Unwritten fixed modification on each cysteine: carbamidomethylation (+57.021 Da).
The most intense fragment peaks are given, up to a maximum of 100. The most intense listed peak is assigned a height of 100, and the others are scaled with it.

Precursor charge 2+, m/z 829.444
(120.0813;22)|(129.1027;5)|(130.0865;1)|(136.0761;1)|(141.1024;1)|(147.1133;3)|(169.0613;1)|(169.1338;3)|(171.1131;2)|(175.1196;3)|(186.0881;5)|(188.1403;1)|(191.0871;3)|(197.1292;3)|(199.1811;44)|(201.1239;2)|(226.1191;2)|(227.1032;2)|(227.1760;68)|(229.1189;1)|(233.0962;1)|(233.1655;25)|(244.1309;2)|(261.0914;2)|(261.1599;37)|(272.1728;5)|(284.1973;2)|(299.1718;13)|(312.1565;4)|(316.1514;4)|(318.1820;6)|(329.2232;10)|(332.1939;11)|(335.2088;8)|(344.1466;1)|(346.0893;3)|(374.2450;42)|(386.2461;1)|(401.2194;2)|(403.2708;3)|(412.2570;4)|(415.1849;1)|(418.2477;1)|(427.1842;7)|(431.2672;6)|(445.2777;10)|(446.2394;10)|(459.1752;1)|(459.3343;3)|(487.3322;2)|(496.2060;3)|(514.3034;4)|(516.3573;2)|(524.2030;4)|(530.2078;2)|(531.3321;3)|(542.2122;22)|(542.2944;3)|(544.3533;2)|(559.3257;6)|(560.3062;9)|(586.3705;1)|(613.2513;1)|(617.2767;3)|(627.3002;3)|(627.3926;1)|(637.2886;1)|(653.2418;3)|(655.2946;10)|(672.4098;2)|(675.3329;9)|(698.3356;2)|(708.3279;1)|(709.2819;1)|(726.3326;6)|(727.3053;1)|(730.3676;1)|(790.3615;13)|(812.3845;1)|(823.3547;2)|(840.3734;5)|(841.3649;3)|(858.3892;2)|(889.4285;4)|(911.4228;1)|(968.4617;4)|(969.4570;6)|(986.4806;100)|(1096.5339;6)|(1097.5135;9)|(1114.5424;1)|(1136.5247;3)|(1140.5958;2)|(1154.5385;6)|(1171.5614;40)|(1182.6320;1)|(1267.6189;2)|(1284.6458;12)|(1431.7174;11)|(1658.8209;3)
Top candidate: IIFLGQPVDDDIANK (0.99)
Modifications: none; Elemental formula: C75H120N18O24; Theoretical neutral mass: 1656.8723 Da; Intensity explained: 79%; Backbone bonds with an ion: 13 of 14; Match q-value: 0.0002; From protein: ATP-dependent Clp protease proteolytic subunit (clpP1, A0ABY3Z778); Protein positions: 30-44; Observed mass: 1656.873 Da
Matched peaks: y9 986.4806; b2 227.1760; a2 199.1811; b3 374.2450; y11 1171.5614; y2 261.1599; imm. F 120.0813; int(PVDDD) 542.2122; int(LGQ) 299.1718; y7 790.3615; y12 1284.6458; y3 332.1939; y13 1431.7174; int(FLGQ) 446.2394; int(PVDDDI) 655.2946; y4 445.2777; y10-NH3 1097.5135; y6 675.3329; y5 560.3062; int(PVDD) 427.1842; y9-NH3 969.4570; int(IFLG) 431.2672; int(FLG) 318.1820; y11-NH3 1154.5385; y10-H2O 1096.5339; y1-H2O 129.1027; int(GQ) 186.0881; int(PVD) 312.1565; y8 889.4285; y1 147.1133; int(PV-CO) 169.1338; y5-H2O 542.2944; int(PV) 197.1292; a4 459.3343; int(DDD) 346.0893; b4 487.3322; y2-NH3 244.1309; int(QP) 226.1191; int(DI-CO) 201.1239; int(LG) 171.1131; b5 544.3533; y12-NH3 1267.6189; a5 516.3573; b6 672.4098; int(DDDI) 459.1752; int(DDI) 344.1466; int(DDIA) 415.1849; int(DI) 229.1189; y10 1114.5424; y1-NH3 130.0865

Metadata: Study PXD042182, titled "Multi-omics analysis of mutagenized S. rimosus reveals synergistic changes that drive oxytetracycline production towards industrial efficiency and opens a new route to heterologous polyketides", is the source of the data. Derived from Streptomyces rimosus subsp. rimosus. The sample: material: cells. The digestion used trypsin. Measurements were performed with Q Exactive HF as the instrument. Fragment peaks have been charge-reduced to 1+ wherever their charge could be determined.